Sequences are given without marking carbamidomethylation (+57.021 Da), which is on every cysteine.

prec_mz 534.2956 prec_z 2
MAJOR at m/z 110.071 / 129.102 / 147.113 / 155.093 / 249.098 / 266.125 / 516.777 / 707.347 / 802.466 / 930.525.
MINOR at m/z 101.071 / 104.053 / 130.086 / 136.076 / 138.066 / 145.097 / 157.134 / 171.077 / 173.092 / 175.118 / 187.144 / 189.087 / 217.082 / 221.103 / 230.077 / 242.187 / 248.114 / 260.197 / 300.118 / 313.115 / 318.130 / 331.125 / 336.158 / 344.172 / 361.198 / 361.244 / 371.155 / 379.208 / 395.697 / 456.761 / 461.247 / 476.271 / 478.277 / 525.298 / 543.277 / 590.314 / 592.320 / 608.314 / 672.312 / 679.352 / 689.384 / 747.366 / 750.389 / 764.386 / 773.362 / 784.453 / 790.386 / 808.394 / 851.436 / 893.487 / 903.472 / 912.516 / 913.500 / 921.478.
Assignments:
| m/z | ion |
|---|---|
| 147.113 | y1 |
| 260.197 | y2 |
| 361.244 | y3 |
| 476.271 | y4 |
| 590.314 | y5 |
| 689.384 | y6 |
| 802.466 | y7 |
| 930.525 | y8 |
| 266.125 | b2 |
| 379.208 | b3 |
| 478.277 | b4 |
| 592.320 | b5 |
| 707.347 | b6 |
| 808.394 | b7 |
| 921.478 | b8 |
| 461.247 | b8 2+ |
| 129.102 | y1-H2O |
| 130.086 | y1-NH3 |
| 242.187 | y2-H2O |
| 784.453 | y7-H2O |
| 912.516 | y8-H2O |
| 913.500 | y8-NH3 |
| 456.761 | y8-H2O 2+ |
| 248.114 | b2-H2O |
| 249.098 | b2-NH3 |
| 361.198 | b3-H2O |
| 790.386 | b7-H2O |
| 395.697 | b7-H2O 2+ |
| 903.472 | b8-H2O |
| 679.352 | a6 |
| 893.487 | a8 |
| 189.087 | internal-DT-CO |
| 217.082 | internal-DT |
| 230.077 | internal-ND |
| 313.115 | internal-NDT-H2O |
| 331.125 | internal-NDT |
| 101.071 | Q immonium |
| 110.071 | H immonium |
Candidate sequences:
#1 HQLVNDTLK [99%]
Precursor error: -0.4 ppm | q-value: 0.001 | Protein match: Superoxide dismutase, Ni (sodN, A0A2A2UJ05) | Organism: Streptomyces albidoflavus

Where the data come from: Peptides were produced with trypsin as the protease. Acquired on Orbitrap Exploris 480 with HCD.